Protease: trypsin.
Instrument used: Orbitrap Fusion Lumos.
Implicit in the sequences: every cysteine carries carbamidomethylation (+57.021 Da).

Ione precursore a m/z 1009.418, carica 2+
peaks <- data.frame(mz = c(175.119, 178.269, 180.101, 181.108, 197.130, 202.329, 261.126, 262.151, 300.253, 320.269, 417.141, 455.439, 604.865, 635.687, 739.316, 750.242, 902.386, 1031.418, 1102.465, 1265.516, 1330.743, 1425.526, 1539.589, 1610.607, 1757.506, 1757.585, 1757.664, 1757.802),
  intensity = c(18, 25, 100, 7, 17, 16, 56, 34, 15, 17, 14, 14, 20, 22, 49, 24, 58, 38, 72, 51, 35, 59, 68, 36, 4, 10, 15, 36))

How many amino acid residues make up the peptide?
The peptide is 17 residues long.

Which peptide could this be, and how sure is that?
LM(ox)FANCYAEYSSSSESR, 0.99

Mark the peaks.
175.12 is y1+ +R | 262.15 is y2+ +S | 739.32 is y7+ | 902.39 is y8+ +Y | 1031.42 is y9+ +E | 1102.47 is y10+ +A | 1265.52 is y11+ +Y | 1425.53 is y12+ +C | 1539.59 is y13+ +N | 1610.61 is y14+ +A | 1757.66 is y15+ +F | 261.13 is b2+ +LM(ox)

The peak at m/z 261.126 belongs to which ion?
m/z 261.126 = b2+; the first 2 residues (LM), charge 1+.

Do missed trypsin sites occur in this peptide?
It has none.